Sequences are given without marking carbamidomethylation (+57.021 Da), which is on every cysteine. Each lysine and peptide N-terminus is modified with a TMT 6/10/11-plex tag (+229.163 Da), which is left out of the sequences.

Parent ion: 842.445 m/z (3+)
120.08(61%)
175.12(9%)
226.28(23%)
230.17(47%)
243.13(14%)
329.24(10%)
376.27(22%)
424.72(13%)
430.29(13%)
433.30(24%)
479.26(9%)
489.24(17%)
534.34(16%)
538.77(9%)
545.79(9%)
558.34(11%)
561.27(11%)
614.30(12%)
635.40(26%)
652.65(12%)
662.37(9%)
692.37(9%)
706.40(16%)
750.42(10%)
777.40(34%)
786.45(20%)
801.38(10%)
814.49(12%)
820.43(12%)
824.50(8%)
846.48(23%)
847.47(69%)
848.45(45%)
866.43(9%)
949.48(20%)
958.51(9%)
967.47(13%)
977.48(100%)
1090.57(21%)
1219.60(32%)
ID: VTTMDAELEFAIQPN[+0.9840]TTGK [very high, 99%]
Share of listed intensity explained: 62%
Bonds covered: 13 of 18
Peak annotations:
120.08(61%) [imm(F)]
175.12(9%) [?]
226.28(23%) [?]
230.17(47%) [whole tag]
243.13(14%) [int(EL)]
329.24(10%) [b1]
376.27(22%) [y1]
424.72(13%) [?]
430.29(13%) [b2]
433.30(24%) [y2]
479.26(9%) [y7-H2O^2]
489.24(17%) [?]
534.34(16%) [y3]
538.77(9%) [?]
545.79(9%) [?]
558.34(11%) [?]
561.27(11%) [?]
614.30(12%) [?]
635.40(26%) [y4]
652.65(12%) [?]
662.37(9%) [b4]
692.37(9%) [?]
706.40(16%) [?]
750.42(10%) [y5]
777.40(34%) [b5]
786.45(20%) [?]
801.38(10%) [?]
814.49(12%) [?]
820.43(12%) [?]
824.50(8%) [?]
846.48(23%) [?]
847.47(69%) [y6]
848.45(45%) [?]
866.43(9%) [?]
949.48(20%) [?]
958.51(9%) [y7-NH3]
967.47(13%) [?]
977.48(100%) [b7]
1090.57(21%) [b8]
1219.60(32%) [b9]

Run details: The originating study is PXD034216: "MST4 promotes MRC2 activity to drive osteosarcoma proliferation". The sample under study is from Homo sapiens. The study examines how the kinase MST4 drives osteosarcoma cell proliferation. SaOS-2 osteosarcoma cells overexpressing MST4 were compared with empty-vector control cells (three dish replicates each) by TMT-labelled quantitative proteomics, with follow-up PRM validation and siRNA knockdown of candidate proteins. Experimental condition: strain: SaOS-2; material: osteosarcoma cells; tmt mix: MST4 overexpression and empty vector control, three replicates each. Proteins were digested with trypsin. Which instrument and fragmentation? Orbitrap Fusion and HCD.